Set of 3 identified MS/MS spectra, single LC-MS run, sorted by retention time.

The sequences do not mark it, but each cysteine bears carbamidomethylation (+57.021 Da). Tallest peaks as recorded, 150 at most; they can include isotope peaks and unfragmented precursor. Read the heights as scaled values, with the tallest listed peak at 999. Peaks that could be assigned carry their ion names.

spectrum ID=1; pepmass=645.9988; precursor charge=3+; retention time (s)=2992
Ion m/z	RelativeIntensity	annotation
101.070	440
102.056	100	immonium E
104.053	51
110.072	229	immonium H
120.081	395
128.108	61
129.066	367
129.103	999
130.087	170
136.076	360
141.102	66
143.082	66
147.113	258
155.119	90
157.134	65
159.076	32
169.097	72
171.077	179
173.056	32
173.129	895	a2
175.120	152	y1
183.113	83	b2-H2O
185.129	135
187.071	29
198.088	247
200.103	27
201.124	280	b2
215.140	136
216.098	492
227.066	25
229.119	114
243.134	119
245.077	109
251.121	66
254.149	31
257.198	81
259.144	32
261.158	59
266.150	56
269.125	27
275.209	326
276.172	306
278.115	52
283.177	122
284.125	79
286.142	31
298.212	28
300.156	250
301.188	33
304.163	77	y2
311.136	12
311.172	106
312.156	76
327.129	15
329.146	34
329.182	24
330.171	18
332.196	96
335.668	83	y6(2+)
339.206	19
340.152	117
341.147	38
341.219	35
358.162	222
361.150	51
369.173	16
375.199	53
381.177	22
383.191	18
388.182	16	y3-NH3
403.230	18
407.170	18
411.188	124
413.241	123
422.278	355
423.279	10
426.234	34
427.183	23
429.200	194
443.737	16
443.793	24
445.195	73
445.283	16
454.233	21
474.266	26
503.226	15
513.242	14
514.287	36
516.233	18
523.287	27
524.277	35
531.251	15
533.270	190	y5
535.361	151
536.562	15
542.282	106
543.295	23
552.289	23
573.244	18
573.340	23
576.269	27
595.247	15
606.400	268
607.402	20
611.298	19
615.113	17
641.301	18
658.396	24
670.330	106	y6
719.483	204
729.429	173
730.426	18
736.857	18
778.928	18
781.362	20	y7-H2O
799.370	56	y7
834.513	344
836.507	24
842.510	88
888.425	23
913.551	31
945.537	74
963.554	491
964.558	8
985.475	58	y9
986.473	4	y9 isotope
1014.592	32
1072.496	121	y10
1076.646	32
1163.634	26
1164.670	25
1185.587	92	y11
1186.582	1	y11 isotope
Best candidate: VTPPADGLLSSVEHGATER [very strong, 98%]
Further peaks fit a co-eluting peptide: GASLEDIALFKK/2 at m/z 646.37, with b2 129.066, y1 147.113, b3 216.098, y2 275.209, b4 329.182, y3 422.278, y4 535.361, y5 606.400, y6 719.483, y7 834.513, y8 963.554, y9 1076.646

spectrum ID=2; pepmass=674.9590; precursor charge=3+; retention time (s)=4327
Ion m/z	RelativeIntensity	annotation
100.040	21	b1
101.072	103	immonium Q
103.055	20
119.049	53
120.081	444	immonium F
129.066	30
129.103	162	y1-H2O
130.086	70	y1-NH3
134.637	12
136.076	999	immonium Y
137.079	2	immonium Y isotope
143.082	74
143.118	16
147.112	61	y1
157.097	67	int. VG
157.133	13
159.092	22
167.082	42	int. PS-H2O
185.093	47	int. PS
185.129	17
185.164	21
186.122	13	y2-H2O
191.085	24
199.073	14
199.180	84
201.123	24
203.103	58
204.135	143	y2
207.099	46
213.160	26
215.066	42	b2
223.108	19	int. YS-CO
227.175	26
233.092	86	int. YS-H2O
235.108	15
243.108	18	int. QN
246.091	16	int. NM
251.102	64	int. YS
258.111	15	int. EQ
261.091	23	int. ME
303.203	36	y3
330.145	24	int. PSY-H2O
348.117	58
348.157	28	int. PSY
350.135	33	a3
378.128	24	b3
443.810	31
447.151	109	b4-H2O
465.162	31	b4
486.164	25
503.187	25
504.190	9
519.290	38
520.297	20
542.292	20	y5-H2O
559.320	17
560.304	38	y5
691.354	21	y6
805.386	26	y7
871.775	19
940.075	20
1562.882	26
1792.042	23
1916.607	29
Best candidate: (+42.01)-GDYSMPSYFQNMEQVGK [very strong, 99%]

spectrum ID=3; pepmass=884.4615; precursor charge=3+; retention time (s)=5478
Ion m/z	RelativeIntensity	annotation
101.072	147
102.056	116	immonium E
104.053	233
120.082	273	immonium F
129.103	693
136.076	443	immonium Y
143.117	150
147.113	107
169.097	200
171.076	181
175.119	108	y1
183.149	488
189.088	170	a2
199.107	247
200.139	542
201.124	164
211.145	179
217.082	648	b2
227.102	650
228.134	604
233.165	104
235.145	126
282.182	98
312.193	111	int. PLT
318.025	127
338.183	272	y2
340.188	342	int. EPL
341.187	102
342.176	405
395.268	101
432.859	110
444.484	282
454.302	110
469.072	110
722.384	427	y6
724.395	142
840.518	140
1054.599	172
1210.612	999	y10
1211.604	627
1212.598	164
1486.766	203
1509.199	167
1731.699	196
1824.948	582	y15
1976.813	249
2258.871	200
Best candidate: TDEPLTGIPELFKPYLDAIAEYR [strong, 90%]

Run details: Sample conditions: material: cell pellet. Digestion: trypsin. Analysis was carried out on Q Exactive.